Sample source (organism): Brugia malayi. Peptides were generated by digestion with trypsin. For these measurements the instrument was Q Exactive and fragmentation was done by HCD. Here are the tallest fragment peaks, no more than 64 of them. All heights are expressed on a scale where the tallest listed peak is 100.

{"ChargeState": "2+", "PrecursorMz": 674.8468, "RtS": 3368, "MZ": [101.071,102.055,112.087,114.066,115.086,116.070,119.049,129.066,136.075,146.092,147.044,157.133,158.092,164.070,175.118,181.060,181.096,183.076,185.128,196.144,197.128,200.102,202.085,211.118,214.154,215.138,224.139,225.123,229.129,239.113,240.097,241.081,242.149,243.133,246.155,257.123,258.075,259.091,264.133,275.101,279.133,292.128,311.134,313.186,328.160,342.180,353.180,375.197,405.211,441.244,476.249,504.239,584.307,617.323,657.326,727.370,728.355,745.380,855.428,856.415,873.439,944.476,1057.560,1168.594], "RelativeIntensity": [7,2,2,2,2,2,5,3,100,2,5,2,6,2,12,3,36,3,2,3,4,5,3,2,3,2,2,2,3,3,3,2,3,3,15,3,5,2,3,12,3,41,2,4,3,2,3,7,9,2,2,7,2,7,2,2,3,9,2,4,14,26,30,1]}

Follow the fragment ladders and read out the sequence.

Precursor record: m/z 674.8468 | charge 2+ | neutral mass 1347.679 Da.

y series, read from the C-terminus, starting from water plus a proton (19.018):
y1 175.118: +156.100 = R
y2 246.155: +71.037 = A
y3 375.197: +129.042 = E
y4 504.239: +129.042 = E
y5 617.323: +113.084 = L/I
y6 745.380: +128.057 = Q
y7 873.439: +128.059 = Q
y8 944.476: +71.037 = A
y9 1057.560: +113.084 = L/I
Going from the last y ion to the whole peptide (MH+): 291.13 = a gap (could be Q + Y, in either order)

b-ion ladder, read starting at the N-terminus, from a single proton (1.007):
b2 292.128: +291.121 = a gap (could be Q + Y, in either order)
b3 405.211: +113.083 = L/I
b4 476.249: +71.038 = A

The steps fix [291.121]LAQQLEEAR, where a mass stands for residues that they leave open. Mass does not tell L from I, so L stands for either.

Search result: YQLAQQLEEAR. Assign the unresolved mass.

The gap of 291.121 is YQ, calculated 291.122.
The peptide's calculated mass is 1347.678 Da.

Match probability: 0.99
Explained peaks: [(136.075, "imm(Y)"), (292.128, "b2"), (1057.560, "y9"), (944.476, "y8"), (246.155, "y2"), (873.439, "y7"), (275.101, "b2-NH3"), (175.118, "y1"), (405.211, "b3"), (745.380, "y6"), (617.323, "y5"), (101.071, "imm(Q)"), (375.197, "y3"), (504.239, "y4"), (158.092, "y1-NH3"), (200.102, "internal AQ"), (856.415, "y7-NH3"), (313.186, "internal QLA"), (214.154, "internal QL-CO"), (243.133, "internal LE"), (328.160, "internal AQQ"), (257.123, "internal QQ"), (229.129, "y2-NH3"), (264.133, "a2"), (728.355, "y6-NH3"), (242.149, "internal QL"), (476.249, "b4"), (225.123, "internal LE-H2O"), (185.128, "internal LA"), (157.133, "internal LA-CO"), (855.428, "y7-H2O"), (102.055, "imm(E)"), (727.370, "y6-H2O"), (259.091, "internal EE"), (112.087, "imm(R-NH3)"), (441.244, "internal QLAQ"), (241.081, "internal EE-H2O"), (584.307, "y10-H2O++"), (215.138, "internal LE-CO"), (1168.594, "y10-NH3")]